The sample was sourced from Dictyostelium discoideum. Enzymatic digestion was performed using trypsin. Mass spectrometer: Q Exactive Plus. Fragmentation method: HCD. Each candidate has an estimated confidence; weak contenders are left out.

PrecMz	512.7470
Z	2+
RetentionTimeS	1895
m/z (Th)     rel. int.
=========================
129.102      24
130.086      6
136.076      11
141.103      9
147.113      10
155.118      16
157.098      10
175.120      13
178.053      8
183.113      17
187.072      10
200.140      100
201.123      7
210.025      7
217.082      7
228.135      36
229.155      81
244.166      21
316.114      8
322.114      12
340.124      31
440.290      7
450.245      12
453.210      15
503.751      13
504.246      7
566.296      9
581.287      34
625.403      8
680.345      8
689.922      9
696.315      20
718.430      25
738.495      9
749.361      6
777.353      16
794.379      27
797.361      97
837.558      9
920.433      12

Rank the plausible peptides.
NITDMGFAR - 99%

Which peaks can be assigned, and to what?
- 175.120: y1
- 450.245: y4
- 581.287: y5
- 696.315: y6
- 797.361: y7
- 228.135: b2
- 200.140: a2
- 217.082: int. TD

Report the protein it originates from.
UV excision repair protein RAD23 homolog (rcbA, Q54LV1), residues 169 to 177.